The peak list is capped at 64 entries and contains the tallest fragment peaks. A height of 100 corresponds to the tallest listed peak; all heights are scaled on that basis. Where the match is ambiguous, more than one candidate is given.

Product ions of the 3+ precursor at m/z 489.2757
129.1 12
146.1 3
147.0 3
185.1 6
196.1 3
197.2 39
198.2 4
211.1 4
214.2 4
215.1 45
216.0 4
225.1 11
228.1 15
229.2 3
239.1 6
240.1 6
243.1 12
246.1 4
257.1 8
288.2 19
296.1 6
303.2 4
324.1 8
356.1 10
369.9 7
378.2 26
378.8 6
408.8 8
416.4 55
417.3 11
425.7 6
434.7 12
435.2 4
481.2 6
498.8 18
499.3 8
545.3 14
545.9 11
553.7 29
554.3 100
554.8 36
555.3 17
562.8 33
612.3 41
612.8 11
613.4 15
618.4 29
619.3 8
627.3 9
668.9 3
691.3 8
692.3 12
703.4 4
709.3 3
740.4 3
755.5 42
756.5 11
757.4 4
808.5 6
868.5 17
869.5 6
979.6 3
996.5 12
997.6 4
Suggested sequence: ELVQQIHSDIRK (confidence 99%)
Mods: none | Mass error: +0.3 ppm | Backbone bonds with an ion: 9 of 11 | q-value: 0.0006
Annotation: 129.1 -> y1-H2O, 215.1 -> a2, 225.1 -> b2-H2O, 243.1 -> b2, 303.2 -> y2, 324.1 -> b3-H2O, 356.1 -> b6++, 378.2 -> y6++, 416.4 -> y3, 417.3 -> y3 isotope, 434.7 -> y7++, 498.8 -> y8++, 562.8 -> y9++, 612.3 -> y10++, 618.4 -> y5, 619.3 -> y5 isotope, 668.9 -> y11++, 755.5 -> y6, 756.5 -> y6 isotope, 868.5 -> y7, 869.5 -> y7 isotope, 979.6 -> y8-NH3, 996.5 -> y8, 997.6 -> y8 isotope

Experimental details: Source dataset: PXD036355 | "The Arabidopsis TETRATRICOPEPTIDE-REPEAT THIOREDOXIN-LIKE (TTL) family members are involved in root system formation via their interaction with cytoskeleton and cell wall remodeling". The sample comes from Arabidopsis thaliana. Sample details: material: seedlings (2-week-old); extract: anti-GFP immunoprecipitate. Enzyme: trypsin. MS used: Orbitrap Fusion. MS2 resolution: low (0.5 m/z tolerance).